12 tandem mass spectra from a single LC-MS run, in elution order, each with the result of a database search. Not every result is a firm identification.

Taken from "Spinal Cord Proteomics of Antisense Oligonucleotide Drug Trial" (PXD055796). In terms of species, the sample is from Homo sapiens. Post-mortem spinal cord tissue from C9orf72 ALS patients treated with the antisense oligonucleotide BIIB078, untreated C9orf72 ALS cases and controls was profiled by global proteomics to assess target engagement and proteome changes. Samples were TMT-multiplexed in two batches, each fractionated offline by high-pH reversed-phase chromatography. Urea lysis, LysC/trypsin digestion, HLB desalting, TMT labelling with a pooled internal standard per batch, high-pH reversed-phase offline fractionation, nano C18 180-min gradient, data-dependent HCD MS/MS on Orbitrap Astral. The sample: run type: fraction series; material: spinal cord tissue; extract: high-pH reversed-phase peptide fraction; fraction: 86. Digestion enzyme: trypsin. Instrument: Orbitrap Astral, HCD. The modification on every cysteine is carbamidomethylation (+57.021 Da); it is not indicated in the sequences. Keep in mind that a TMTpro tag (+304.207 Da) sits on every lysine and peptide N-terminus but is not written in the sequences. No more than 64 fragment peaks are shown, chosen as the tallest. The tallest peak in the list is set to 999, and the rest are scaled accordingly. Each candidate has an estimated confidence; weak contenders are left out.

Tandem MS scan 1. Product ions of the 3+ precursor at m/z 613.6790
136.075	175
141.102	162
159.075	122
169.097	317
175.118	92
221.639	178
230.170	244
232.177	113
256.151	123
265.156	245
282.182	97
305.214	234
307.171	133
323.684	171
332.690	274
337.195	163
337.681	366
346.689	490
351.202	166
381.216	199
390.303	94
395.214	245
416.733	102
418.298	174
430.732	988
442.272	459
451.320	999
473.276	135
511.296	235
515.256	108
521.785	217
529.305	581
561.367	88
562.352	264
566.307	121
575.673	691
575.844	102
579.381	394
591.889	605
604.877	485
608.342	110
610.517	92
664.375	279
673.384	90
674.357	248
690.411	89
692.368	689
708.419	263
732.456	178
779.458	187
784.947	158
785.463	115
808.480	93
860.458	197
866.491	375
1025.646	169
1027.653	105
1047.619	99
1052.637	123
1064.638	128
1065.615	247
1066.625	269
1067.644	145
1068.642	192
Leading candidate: HSYPALSAEQK [very strong]
Modified residues: only the fixed ones
Matched intensity: 60%
Source protein: Fructose-bisphosphate aldolase C (ALDOC, P09972)
Protein's organism: Homo sapiens
Measured neutral mass: 1838.015 Da
What each peak is:
| m/z | ion |
|---|---|
| 451.32 | y1 |
| 579.38 | y2 |
| 708.42 | y3 |
| 779.46 | y4 |
| 866.49 | y5 |
| 442.27 | b1 |
| 221.64 | b1++ |
| 529.31 | b2 |
| 265.16 | b2++ |
| 692.37 | b3 |
| 346.69 | b3++ |
| 395.21 | b4++ |
| 860.46 | b5 |
| 430.73 | b5++ |
| 566.31 | b8++ |
| 561.37 | y2-H2O |
| 562.35 | y2-NH3 |
| 690.41 | y3-H2O |
| 511.30 | b2-H2O |
| 256.15 | b2-H2O++ |
| 674.36 | b3-H2O |
| 337.68 | b3-H2O++ |
| 521.79 | b7-H2O++ |
| 664.38 | a3 |
| 141.10 | int(PA-CO) |
| 159.08 | int(SA) |
| 169.10 | int(PA) |
| 282.18 | int(PAL) |
| 136.08 | imm Y |
| 305.21 | tag ion |

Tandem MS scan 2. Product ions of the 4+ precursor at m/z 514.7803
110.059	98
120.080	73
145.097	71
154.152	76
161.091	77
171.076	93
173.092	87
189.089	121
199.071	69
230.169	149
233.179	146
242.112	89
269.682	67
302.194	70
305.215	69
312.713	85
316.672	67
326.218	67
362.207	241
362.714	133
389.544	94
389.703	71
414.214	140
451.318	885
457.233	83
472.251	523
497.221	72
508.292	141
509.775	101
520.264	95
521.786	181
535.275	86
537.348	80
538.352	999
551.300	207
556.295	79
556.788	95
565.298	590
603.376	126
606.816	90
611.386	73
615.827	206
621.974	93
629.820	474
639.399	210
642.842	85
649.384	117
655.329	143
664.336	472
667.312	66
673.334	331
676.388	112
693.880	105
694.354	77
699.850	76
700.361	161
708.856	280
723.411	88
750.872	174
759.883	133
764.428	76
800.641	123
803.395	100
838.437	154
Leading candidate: RFDGYVSESATSK with an M+1 precursor [very strong]
Modified residues: only the fixed ones
Matched intensity: 57%
Source protein: Long-chain fatty acid transport protein 1 (SLC27A1, Q6PCB7)
Protein's organism: Homo sapiens
Measured neutral mass: 2055.092 Da (M+1 peak)
What each peak is:
| m/z | ion |
|---|---|
| 451.32 | y1 |
| 538.35 | y2 |
| 269.68 | y2++ |
| 639.40 | y3 |
| 723.41 | b3 |
| 362.21 | b3++ |
| 472.25 | b5++ |
| 521.79 | b6++ |
| 565.30 | b7++ |
| 629.82 | b8++ |
| 673.33 | b9++ |
| 708.86 | b10++ |
| 556.30 | b7-H2O++ |
| 556.79 | b7-NH3++ |
| 664.34 | b9-H2O++ |
| 699.85 | b10-H2O++ |
| 750.87 | b11-NH3++ |
| 145.10 | int(AT-CO) |
| 173.09 | int(AT) |
| 120.08 | imm F |
| 305.22 | tag ion |

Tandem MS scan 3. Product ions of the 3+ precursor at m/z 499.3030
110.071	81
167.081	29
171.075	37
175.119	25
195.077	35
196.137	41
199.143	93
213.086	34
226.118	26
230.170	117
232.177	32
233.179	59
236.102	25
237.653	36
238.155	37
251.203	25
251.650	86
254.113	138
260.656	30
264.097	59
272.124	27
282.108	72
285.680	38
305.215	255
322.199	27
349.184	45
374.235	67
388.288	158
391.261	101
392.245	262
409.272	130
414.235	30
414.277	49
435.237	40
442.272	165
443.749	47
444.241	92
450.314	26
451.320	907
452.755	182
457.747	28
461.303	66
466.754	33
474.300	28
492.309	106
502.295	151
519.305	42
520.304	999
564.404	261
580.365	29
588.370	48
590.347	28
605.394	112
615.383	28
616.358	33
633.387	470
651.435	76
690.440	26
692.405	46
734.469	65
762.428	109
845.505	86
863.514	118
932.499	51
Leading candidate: SQLET(-18.01)SLK [strong]
Modified residues: dehydration on T5
Matched intensity: 62%
Measured neutral mass: 1494.887 Da
What each peak is:
| m/z | ion |
|---|---|
| 451.32 | y1 |
| 564.40 | y2 |
| 651.44 | y3 |
| 734.47 | y4 |
| 863.51 | y5 |
| 392.25 | b1 |
| 520.30 | b2 |
| 633.39 | b3 |
| 762.43 | b4 |
| 932.50 | b6 |
| 845.51 | y5-H2O |
| 502.30 | b2-H2O |
| 615.38 | b3-H2O |
| 616.36 | b3-NH3 |
| 492.31 | a2 |
| 605.39 | a3 |
| 171.08 | int(T(-18.01)S) |
| 195.08 | int(ET(-18.01)-H2O) |
| 213.09 | int(ET(-18.01)) |
| 305.22 | tag ion |

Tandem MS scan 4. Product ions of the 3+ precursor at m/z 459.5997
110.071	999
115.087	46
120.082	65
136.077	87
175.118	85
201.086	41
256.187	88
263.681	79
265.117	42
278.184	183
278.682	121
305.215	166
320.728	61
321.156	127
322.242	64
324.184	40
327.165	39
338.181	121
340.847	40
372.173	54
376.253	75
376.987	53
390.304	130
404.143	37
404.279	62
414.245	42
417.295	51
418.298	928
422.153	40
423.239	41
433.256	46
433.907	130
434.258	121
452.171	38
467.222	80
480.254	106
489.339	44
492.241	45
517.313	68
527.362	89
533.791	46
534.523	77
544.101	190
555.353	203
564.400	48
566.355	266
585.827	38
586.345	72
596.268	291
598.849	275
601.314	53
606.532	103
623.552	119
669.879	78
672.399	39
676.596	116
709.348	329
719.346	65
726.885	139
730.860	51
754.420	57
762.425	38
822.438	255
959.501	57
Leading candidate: LHLLEEYR [very strong]
Modified residues: only the fixed ones
Matched intensity: 55%
Source protein: Disks large homolog 1 (DLG1, Q12959)
Protein's organism: Homo sapiens
Measured neutral mass: 1375.777 Da
What each peak is:
| m/z | ion |
|---|---|
| 175.12 | y1 |
| 338.18 | y2 |
| 467.22 | y3 |
| 596.27 | y4 |
| 709.35 | y5 |
| 822.44 | y6 |
| 959.50 | y7 |
| 480.25 | y7++ |
| 418.30 | b1 |
| 555.35 | b2 |
| 278.18 | b2++ |
| 321.16 | y2-NH3 |
| 390.30 | a1 |
| 527.36 | a2 |
| 404.14 | int(EEY-H2O) |
| 422.15 | int(EEY) |
| 110.07 | imm H |
| 136.08 | imm Y |
| 305.22 | tag ion |

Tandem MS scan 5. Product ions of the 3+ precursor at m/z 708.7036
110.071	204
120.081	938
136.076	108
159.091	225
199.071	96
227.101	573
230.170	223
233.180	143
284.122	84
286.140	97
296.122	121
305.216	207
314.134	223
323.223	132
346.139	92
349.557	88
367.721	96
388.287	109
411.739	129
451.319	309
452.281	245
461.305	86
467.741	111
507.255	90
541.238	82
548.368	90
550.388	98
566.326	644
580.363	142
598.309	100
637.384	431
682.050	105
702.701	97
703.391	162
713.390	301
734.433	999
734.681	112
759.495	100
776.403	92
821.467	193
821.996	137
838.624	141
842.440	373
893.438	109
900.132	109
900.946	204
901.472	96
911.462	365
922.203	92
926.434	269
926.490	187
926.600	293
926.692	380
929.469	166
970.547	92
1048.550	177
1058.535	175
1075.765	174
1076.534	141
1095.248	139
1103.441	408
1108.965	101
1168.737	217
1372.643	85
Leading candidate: FNFESFPESPGEK with an M+1 precursor [very strong]
Modified residues: only the fixed ones
Matched intensity: 53%
Source protein: Trafficking protein particle complex subunit 9 (TRAPPC9, Q96Q05)
Protein's organism: Homo sapiens
Measured neutral mass: 2123.089 Da (M+1 peak)
What each peak is:
| m/z | ion |
|---|---|
| 451.32 | y1 |
| 580.36 | y2 |
| 637.38 | y3 |
| 734.43 | y4 |
| 367.72 | y4++ |
| 821.47 | y5 |
| 452.28 | b1 |
| 566.33 | b2 |
| 713.39 | b3 |
| 842.44 | b4 |
| 929.47 | b5 |
| 1076.53 | b6 |
| 911.46 | b5-H2O |
| 1058.54 | b6-H2O |
| 1372.64 | b9-NH3 |
| 901.47 | a5 |
| 702.70 | prec-NH3+++ |
| 227.10 | int(PE) |
| 284.12 | int(PGE) |
| 296.12 | int(PES-H2O) |
| 314.13 | int(PES) |
| 120.08 | imm F |
| 305.22 | tag ion |

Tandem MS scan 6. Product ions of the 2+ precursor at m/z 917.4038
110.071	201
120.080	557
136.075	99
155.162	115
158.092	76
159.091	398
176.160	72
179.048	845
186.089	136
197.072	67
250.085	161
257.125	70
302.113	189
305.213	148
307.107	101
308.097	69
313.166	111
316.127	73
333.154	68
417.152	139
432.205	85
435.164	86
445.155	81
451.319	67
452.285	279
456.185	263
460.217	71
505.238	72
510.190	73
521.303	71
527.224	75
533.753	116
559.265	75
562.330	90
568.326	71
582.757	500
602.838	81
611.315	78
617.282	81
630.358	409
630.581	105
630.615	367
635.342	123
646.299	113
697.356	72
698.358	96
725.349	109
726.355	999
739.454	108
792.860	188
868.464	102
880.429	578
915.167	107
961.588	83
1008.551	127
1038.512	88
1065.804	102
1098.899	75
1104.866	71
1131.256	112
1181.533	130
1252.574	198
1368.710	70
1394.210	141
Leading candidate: FCNPGWDAFQGAC [very strong]
Modified residues: only the fixed ones
Matched intensity: 52%
Source protein: Brevican core protein (BCAN, Q96GW7)
Protein's organism: Homo sapiens
Measured neutral mass: 1832.793 Da
What each peak is:
| m/z | ion |
|---|---|
| 179.05 | y1 |
| 250.09 | y2 |
| 307.11 | y3 |
| 435.16 | y4 |
| 452.29 | b1 |
| 726.36 | b3 |
| 880.43 | b5 |
| 1181.53 | b7 |
| 1252.57 | b8 |
| 417.15 | y4-H2O |
| 698.36 | a3 |
| 158.09 | int(QG-CO) |
| 186.09 | int(QG) |
| 257.13 | int(QGA) |
| 302.11 | int(WD) |
| 333.15 | int(FQG) |
| 456.19 | int(PGWD) |
| 527.22 | int(PGWDA) |
| 120.08 | imm F |
| 159.09 | imm W |
| 305.21 | tag ion |

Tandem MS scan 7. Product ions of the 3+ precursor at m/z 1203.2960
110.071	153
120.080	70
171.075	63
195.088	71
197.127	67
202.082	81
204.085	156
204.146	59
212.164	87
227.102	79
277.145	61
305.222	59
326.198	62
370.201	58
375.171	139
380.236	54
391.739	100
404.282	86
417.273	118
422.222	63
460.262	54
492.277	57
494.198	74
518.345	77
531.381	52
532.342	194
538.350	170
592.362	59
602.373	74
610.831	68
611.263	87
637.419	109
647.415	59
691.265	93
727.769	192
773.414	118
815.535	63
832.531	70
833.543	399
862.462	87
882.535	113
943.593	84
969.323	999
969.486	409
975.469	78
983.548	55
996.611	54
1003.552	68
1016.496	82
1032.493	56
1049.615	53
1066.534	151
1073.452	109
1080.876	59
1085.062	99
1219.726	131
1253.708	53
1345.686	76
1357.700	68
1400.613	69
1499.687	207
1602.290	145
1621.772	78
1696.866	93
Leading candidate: VQPPSPLPSSMDSNSSPEEVQFQPVVSK with an M+2 precursor [weak]
Measured neutral mass: 3606.866 Da (M+2 peak)
What each peak is:
| m/z | ion |
|---|---|
| 538.35 | y2 |
| 637.42 | y3 |
| 833.54 | y5 |
| 417.27 | y5++ |
| 404.28 | b1 |
| 532.34 | b2 |
| 815.54 | y5-H2O |
| 943.59 | y6-H2O |
| 120.08 | imm F |

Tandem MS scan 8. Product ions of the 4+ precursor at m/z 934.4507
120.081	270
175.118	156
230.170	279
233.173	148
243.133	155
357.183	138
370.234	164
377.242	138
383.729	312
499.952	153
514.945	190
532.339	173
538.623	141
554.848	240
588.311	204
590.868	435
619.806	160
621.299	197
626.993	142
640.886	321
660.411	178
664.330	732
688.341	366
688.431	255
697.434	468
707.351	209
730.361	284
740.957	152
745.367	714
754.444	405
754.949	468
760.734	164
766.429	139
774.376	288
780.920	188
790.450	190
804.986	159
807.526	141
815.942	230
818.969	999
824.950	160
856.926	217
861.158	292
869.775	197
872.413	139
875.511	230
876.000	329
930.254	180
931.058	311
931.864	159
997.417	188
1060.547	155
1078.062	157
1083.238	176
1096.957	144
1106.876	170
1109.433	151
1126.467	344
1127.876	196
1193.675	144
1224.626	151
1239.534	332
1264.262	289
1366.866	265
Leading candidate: NLPHWIQQHTAMNDAGNFLIETCDEMVSR with an M+3 precursor [strong]
Modified residues: only the fixed ones
Matched intensity: 20%
Source protein: Nesprin-1 (SYNE1, Q8NF91)
Protein's organism: Homo sapiens
Measured neutral mass: 3733.774 Da (M+3 peak)
What each peak is:
| m/z | ion |
|---|---|
| 175.12 | y1 |
| 621.30 | y5 |
| 997.42 | y8 |
| 1126.47 | y9 |
| 1239.53 | y10 |
| 532.34 | b2 |
| 383.73 | b4++ |
| 1193.68 | b7 |
| 815.94 | b11++ |
| 664.33 | b14+++ |
| 1109.43 | y9-NH3 |
| 120.08 | imm F |

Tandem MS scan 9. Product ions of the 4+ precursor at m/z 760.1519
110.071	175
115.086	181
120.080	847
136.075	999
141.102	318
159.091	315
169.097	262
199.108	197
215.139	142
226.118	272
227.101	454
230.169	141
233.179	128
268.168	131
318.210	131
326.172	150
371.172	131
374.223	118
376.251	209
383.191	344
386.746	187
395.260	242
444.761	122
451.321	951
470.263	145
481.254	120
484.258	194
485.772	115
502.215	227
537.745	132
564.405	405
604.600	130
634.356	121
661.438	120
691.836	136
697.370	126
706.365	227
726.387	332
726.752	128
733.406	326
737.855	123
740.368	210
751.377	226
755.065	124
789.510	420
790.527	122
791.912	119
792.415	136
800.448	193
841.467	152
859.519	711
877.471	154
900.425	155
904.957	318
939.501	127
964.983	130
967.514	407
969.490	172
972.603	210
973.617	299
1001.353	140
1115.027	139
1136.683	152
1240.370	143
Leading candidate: DIAEPHIPCLMPEYFEPQIK with an M+2 precursor [moderate]
Measured neutral mass: 3036.578 Da (M+2 peak)
What each peak is:
| m/z | ion |
|---|---|
| 451.32 | y1 |
| 564.41 | y2 |
| 789.51 | y4 |
| 395.26 | y4++ |
| 733.41 | b4 |
| 967.51 | b6 |
| 484.26 | b6++ |
| 386.75 | y4-NH3++ |
| 969.49 | y13-H2O++ |
| 1115.03 | b16-H2O++ |
| 371.17 | int(IPC) |
| 502.22 | int(PCLM) |
| 110.07 | imm H |
| 120.08 | imm F |
| 136.08 | imm Y |

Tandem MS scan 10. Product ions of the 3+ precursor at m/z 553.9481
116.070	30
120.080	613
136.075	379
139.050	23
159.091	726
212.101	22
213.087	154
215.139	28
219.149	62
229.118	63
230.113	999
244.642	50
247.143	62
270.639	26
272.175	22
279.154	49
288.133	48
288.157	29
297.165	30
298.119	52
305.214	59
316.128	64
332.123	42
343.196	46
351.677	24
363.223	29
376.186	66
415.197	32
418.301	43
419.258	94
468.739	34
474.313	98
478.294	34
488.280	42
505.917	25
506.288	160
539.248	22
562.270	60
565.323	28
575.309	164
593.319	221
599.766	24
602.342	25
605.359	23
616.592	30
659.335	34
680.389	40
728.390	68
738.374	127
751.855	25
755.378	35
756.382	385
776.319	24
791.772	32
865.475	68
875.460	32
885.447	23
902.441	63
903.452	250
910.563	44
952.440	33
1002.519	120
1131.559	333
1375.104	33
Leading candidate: NSSYFVEWIPN [very strong]
Modified residues: only the fixed ones
Matched intensity: 83%
Measured neutral mass: 1658.822 Da
What each peak is:
| m/z | ion |
|---|---|
| 230.11 | y2 |
| 343.20 | y3 |
| 419.26 | b1 |
| 506.29 | b2 |
| 593.32 | b3 |
| 756.38 | b4 |
| 903.45 | b5 |
| 1002.52 | b6 |
| 1131.56 | b7 |
| 212.10 | y2-H2O |
| 213.09 | y2-NH3 |
| 488.28 | b2-H2O |
| 575.31 | b3-H2O |
| 738.37 | b4-H2O |
| 885.45 | b5-H2O |
| 478.29 | a2 |
| 565.32 | a3 |
| 728.39 | a4 |
| 875.46 | a5 |
| 219.15 | int(FV-CO) |
| 229.12 | int(VE) |
| 247.14 | int(FV) |
| 288.13 | int(EW-CO) |
| 298.12 | int(EW-H2O) |
| 316.13 | int(EW) |
| 376.19 | int(FVE) |
| 415.20 | int(VEW) |
| 539.25 | int(YFVE) |
| 120.08 | imm F |
| 136.08 | imm Y |
| 159.09 | imm W |
| 305.21 | tag ion |

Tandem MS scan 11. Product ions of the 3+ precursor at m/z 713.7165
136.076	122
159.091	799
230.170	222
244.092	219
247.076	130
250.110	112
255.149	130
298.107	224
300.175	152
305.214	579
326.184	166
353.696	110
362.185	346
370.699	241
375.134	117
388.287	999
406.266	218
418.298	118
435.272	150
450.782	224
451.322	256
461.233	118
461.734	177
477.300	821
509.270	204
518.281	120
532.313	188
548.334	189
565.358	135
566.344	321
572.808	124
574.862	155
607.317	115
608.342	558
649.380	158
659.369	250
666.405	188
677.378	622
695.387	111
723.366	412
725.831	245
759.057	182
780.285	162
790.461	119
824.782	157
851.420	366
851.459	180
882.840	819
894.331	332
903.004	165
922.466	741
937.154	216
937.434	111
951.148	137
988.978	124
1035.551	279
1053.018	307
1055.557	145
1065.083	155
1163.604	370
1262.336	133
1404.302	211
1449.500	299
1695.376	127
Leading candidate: TAMDQALQWLE(-18.01)DK [weak] or TAMDQALQWLED(-18.01)K [weak]
Same sequence; the site is what is uncertain.
Measured neutral mass: 2138.128 Da
What each peak is (first sequence):
| m/z | ion |
|---|---|
| 451.32 | y1 |
| 566.34 | y2 |
| 677.38 | y3 |
| 790.46 | y4 |
| 406.27 | b1 |
| 477.30 | b2 |
| 608.34 | b3 |
| 723.37 | b4 |
| 851.42 | b5 |
| 922.47 | b6 |
| 1035.55 | b7 |
| 1163.60 | b8 |
| 548.33 | y2-H2O |
| 659.37 | y3-H2O |
| 375.13 | int(MDQ) |
| 159.09 | imm W |
| 305.21 | tag ion |

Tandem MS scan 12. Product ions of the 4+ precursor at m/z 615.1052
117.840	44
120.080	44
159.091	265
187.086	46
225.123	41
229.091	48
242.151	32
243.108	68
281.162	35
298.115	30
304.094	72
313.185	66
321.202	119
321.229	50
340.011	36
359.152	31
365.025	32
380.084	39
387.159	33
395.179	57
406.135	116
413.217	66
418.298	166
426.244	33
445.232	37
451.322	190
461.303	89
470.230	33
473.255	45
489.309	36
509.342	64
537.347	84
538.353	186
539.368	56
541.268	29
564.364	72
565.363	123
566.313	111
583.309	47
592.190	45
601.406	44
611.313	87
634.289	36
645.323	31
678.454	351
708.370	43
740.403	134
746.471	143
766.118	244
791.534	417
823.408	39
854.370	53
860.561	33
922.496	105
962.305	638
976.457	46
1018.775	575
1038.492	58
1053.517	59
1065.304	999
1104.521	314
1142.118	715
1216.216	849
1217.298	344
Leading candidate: LFLLWLQALQNNCSK with an M+1 precursor [very strong]
Modified residues: only the fixed ones
Matched intensity: 22%
Source protein: Ral GTPase-activating protein subunit alpha-1 (RALGAPA1, Q6GYQ0)
Protein's organism: Homo sapiens
Measured neutral mass: 2456.392 Da (M+1 peak)
What each peak is:
| m/z | ion |
|---|---|
| 451.32 | y1 |
| 538.35 | y2 |
| 740.40 | y10++ |
| 418.30 | b1 |
| 565.36 | b2 |
| 678.45 | b3 |
| 791.53 | b4 |
| 611.31 | y8-NH3++ |
| 313.19 | int(LQA) |
| 120.08 | imm F |
| 159.09 | imm W |